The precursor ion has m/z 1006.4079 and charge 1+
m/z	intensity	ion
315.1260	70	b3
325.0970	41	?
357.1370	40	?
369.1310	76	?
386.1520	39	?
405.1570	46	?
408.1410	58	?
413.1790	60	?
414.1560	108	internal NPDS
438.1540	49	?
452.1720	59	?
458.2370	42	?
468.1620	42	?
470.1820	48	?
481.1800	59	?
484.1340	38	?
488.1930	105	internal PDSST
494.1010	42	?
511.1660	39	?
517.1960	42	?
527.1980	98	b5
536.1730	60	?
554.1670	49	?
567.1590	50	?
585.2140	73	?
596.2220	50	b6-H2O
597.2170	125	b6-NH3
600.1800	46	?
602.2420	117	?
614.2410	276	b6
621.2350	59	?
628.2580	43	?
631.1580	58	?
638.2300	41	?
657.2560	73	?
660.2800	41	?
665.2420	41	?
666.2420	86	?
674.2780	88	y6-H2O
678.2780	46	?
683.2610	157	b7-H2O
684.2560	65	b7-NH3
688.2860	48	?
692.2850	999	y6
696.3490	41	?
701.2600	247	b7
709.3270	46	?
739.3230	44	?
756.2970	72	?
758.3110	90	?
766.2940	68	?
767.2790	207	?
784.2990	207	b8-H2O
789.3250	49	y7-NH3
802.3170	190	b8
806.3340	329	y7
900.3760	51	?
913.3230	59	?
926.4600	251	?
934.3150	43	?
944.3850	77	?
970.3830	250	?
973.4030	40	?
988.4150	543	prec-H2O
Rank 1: AENPDSSTW, 0.99
Monoisotopic mass: 1005.4040 Da | Mass error: -3.3 ppm | Matched intensity: 55% | Bond coverage: 6 of 8 | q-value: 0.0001 | Protein's organism: Homo sapiens | Neutral mass: 1005.401 Da | Order not shown by the fragments: A1-E2, P4-D5

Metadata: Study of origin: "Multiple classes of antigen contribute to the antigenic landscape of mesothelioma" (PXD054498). The sample under study is from Homo sapiens. The sample: material: pleural effusion cells; clinical group: epithelioid malignant pleural mesothelioma; extract: HLA class I peptides (W6/32 immunoprecipitation). These peptides were analyzed without prior protease digestion. Spectra from Bruker Daltonics timsTOF series.